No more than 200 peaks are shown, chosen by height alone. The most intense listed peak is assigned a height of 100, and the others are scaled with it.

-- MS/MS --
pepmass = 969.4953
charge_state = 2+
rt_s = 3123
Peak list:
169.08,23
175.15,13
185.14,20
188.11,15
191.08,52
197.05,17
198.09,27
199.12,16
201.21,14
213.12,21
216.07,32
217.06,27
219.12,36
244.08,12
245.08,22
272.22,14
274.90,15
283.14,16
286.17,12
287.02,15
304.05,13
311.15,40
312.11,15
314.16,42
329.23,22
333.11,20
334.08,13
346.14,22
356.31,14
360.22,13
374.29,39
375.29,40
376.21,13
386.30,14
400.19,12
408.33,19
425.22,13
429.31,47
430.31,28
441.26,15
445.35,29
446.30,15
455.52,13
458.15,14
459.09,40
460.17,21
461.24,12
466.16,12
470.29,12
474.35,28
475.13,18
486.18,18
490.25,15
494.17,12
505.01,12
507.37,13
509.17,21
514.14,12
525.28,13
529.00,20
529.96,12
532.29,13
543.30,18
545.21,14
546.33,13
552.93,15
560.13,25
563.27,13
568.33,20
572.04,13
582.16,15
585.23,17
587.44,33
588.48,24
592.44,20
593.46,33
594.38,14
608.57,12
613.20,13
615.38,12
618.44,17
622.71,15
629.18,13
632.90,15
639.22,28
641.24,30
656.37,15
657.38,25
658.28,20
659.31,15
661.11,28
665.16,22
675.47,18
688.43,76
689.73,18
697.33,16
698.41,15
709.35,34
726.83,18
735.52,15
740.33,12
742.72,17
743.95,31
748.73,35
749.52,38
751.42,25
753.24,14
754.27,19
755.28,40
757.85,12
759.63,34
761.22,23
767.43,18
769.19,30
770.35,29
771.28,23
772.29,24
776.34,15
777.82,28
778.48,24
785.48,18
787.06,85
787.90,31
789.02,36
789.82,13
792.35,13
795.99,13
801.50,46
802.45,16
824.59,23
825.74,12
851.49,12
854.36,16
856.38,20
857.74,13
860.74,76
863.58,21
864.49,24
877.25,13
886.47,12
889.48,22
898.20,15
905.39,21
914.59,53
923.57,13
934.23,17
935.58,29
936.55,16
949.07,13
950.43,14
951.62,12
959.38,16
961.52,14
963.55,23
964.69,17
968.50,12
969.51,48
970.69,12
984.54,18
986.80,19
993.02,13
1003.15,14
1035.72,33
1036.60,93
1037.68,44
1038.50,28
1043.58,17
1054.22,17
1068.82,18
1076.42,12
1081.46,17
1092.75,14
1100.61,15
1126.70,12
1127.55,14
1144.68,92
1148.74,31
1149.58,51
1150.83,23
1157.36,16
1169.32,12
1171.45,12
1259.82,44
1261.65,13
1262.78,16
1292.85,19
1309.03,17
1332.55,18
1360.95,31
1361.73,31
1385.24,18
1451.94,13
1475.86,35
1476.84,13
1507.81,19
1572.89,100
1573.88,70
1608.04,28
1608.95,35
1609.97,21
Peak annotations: 175.15 = y1; 375.29 = y3; 474.35 = y4; 587.44 = y5; 688.43 = y6; 801.50 = y7; 914.59 = y8; 1043.58 = y9; 1144.68 = y10; 1259.82 = y11; 1360.95 = y12; 1475.86 = y13; 1572.89 = y14; 787.06 = y14²⁺; 860.74 = y15²⁺; 219.12 = b2; 286.17 = y2-H2O; 1126.70 = y10-H2O; 201.21 = b2-H2O; 445.35 = b4-H2O; 776.34 = b7-H2O; 191.08 = a2; 376.21 = y3 13C; 802.45 = y7 13C; 1476.84 = y13 13C; 1573.88 = y14 13C
Interpretation: AFFPDTDTELLTIVAER [almost certain]
PTMs: none; Chemical formula: C88H136N20O29; Precursor error: -1.1 ppm; Backbone bonds with an ion: 14 of 16; Neutral mass: 1936.976 Da; Residues the ladder does not order: A1-F2, A15-E16

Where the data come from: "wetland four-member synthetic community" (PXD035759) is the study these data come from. Recorded for this sample: organism: Ruminiclostridium cellulolyticum + Desulfovibrio vulgaris + Methanospirillum hungatei + Methanosaeta concilii; strain: H10 + Hildenborough + JF-1 + GP6; material: cells (quad-culture cell pellet); medium: modified VM medium with 10 g/L cellulose. The proteins were cleaved with trypsin. MS2 spectra: HCD, acquired on LTQ Orbitrap Elite. Fragment m/z values are accurate only to about 0.5.